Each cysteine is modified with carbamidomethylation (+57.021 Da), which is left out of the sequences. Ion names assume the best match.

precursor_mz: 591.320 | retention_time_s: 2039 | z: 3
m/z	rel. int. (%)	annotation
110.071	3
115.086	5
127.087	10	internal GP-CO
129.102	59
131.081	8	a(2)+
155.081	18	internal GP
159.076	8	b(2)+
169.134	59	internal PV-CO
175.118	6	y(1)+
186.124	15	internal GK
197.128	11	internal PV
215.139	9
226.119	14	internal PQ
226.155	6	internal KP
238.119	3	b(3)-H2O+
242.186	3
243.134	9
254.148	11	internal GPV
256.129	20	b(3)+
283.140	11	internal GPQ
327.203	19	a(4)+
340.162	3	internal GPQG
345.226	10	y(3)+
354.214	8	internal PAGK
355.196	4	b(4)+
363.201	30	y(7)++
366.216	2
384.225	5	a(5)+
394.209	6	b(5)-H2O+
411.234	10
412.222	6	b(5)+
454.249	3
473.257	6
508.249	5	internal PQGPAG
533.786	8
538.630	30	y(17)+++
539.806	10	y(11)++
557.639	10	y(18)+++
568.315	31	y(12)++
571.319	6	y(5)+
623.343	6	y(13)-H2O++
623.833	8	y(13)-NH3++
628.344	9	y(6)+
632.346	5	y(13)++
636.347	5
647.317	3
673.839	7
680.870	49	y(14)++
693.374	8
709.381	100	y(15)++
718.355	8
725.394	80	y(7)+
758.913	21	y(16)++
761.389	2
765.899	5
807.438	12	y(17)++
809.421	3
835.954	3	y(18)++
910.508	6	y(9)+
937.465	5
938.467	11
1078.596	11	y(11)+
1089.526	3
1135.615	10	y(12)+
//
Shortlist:
- TGPVGPQGPAGKPGPEGLR - 0.99
Mods: none
Formula: C77H126N24O24
Calculated monoisotopic mass: 1770.9377 Da
Intensity explained: 80%
Cleavages seen: 14 of 18
Precursor neutral mass: 1770.938 Da
Residues whose order the peaks leave open: P9-A10, G11-K12, P15-E16, G17-L18

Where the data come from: Organism: Homo sapiens. Experimental condition: strain: LN308 glioblastoma cell line; material: conditioned medium (secretome); medium: serum-free DMEM; extract: ethanol-precipitated proteins, tryptic digest. Protease for the digest: trypsin. Run on Q Exactive, fragmented with HCD.